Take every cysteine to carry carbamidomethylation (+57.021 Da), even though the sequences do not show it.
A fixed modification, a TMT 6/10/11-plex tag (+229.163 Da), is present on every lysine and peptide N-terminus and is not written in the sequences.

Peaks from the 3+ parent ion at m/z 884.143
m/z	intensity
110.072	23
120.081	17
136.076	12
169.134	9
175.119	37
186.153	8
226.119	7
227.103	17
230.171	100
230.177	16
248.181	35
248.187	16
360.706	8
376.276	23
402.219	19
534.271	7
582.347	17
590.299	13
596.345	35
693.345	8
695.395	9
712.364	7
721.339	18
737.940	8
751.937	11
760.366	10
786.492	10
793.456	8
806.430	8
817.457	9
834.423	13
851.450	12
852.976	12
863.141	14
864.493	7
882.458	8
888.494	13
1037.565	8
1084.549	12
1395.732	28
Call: GDTSMLKPTLM[+15.9949]AAVPEIMDR (tentative); GDTSMLKPTLMAAVPEIM[+15.9949]DR (speculative)
Protein match: Fatty acid CoA ligase Acsl3 (ACSL3, O95573)
Protein's organism: Homo sapiens
Precursor neutral mass: 2649.407 Da
Peaks accounted for under the best match: 175.12 y1, 534.27 y4, 760.37 y6, 402.22 b2, 590.30 b4, 721.34 b5, 834.42 b6, 596.35 b7 2+, 695.40 b9 2+, 751.94 b10 2+, 1084.55 y10-CH4SO, 1395.73 y13-CH4SO, 693.35 a5, 806.43 a6, 230.17 whole tag

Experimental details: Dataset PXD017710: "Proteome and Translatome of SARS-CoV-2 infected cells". In terms of species, the sample is from Homo sapiens. Conditions of this sample: run type: fraction series; material: cells; fraction: 6. Proteolysis: trypsin. Spectra from Q Exactive HF, fragmentation method HCD.